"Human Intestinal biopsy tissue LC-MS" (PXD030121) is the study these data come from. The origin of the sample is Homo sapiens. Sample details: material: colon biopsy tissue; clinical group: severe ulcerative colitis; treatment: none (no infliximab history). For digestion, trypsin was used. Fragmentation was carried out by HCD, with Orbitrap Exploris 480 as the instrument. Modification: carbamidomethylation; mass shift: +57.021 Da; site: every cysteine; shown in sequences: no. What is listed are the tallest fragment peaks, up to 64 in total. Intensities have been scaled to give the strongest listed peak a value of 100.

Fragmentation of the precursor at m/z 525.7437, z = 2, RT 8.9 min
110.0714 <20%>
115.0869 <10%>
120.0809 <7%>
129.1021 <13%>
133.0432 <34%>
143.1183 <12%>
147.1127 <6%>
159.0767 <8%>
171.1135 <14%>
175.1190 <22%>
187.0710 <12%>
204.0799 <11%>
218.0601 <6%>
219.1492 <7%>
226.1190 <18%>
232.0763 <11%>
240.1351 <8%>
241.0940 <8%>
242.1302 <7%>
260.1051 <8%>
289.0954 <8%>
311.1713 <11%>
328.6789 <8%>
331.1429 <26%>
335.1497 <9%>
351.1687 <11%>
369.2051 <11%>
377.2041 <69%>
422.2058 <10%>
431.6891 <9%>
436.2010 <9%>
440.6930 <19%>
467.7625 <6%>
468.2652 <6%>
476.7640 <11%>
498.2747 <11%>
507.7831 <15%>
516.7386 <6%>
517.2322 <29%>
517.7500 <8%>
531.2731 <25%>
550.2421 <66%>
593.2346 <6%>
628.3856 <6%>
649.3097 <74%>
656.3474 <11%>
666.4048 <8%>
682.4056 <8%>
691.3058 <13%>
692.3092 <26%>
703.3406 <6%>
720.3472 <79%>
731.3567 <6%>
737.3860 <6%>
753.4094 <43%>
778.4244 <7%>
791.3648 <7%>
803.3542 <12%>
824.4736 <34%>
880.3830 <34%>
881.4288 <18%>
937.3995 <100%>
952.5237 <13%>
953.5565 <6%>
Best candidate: IGCAVNTCR, 99%
Modifications: only the fixed ones
Chemical formula: C40H71N15O14S2
Theoretical neutral mass: 1049.4746 Da
Error: -1.7 ppm
Share of listed intensity explained: 50%
Bond coverage: 8 of 8
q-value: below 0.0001
Source protein: Cysteine-rich secretory protein LCCL domain-containing 2 (CRISPLD2, Q9H0B8)
Position in protein: 173-181
Measured neutral mass: 1049.473 Da
Stretches of unproven order: none
Ion assignments: {"937.3995": "y8", "720.3472": "y6", "649.3097": "y5", "550.2421": "y4", "133.0432": "immonium C(cam)", "880.3830": "y7", "517.2322": "prec-NH3^2", "331.1429": "b3", "175.1190": "y1", "440.6930": "y7^2", "171.1135": "b2", "143.1183": "a2", "204.0799": "internal CA-CO", "232.0763": "internal CA", "335.1497": "y2", "431.6891": "y7-H2O^2", "436.2010": "y3", "289.0954": "internal GCA", "218.0601": "internal GC", "516.7386": "prec-H2O^2"}